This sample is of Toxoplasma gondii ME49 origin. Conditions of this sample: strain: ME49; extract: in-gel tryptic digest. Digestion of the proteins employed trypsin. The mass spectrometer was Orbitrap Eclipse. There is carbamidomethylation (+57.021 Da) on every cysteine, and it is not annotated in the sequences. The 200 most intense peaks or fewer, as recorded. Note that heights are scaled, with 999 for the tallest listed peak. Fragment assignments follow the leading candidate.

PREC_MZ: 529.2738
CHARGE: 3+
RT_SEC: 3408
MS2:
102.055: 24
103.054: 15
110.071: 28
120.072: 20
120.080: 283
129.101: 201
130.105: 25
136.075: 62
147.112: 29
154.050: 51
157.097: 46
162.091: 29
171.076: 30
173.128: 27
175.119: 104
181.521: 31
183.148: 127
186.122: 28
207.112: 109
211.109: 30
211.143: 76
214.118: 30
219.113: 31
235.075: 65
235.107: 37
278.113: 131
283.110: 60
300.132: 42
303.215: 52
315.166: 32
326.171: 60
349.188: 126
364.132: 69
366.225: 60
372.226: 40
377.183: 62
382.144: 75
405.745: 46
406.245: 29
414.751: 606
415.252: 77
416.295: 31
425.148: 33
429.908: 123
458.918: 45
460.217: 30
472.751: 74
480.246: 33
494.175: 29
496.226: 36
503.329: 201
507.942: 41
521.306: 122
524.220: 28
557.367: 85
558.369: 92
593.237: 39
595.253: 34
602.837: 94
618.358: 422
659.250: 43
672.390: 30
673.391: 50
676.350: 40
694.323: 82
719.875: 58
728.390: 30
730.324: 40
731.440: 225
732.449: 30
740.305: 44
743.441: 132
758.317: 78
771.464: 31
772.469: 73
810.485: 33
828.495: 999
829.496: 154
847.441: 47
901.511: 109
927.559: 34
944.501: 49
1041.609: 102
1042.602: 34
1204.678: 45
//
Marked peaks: 120.080 (imm. F), 129.101 (internal GV-CO), 130.105 (internal GV-CO M+1), 136.075 (imm. Y), 157.097 (internal GV), 175.119 (y1), 183.148 (internal PL-CO), 207.112 (a2), 211.143 (internal PL), 214.118 (internal GGV), 235.075 (internal SM(+15.99)), 235.107 (b2), 278.113 (internal YGG), 303.215 (y2), 326.171 (internal PLD), 364.132 (b3-H2O), 366.225 (y6^2), 377.183 (internal YGGV), 382.144 (b3), 405.745 (y7-H2O^2), 406.245 (y7-H2O^2 M+1), 414.751 (y7^2), 415.252 (y7^2 M+1), 416.295 (y3), 425.148 (internal M(+15.99)YGG), 503.329 (y4), 507.942 (p-CH4SO^3), 521.306 (y10^2), 595.253 (b6-CH4SO), 602.837 (y11^2), 618.358 (y5), 659.250 (b6), 676.350 (y12^2), 694.323 (b7-CH4SO), 719.875 (y13^2), 730.324 (a7), 731.440 (y6), 732.449 (y6 M+1), 740.305 (b7-H2O), 758.317 (b7), 810.485 (y7-H2O), 828.495 (y7), 829.496 (y7 M+1), 927.559 (y8), 1041.609 (y10), 1204.678 (y11)
First choice: FSM(+15.99)YGGVPLDSIKR
Reliability: very high
Not ruled out: none
Molecular formula: C71H112N18O21S | Theoretical neutral mass: 1584.7970 Da | Precursor error: +1.6 ppm | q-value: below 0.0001 | Taxon: Toxoplasma gondii | Measured neutral mass: 1584.800 Da | Order not fixed by the main ion series: none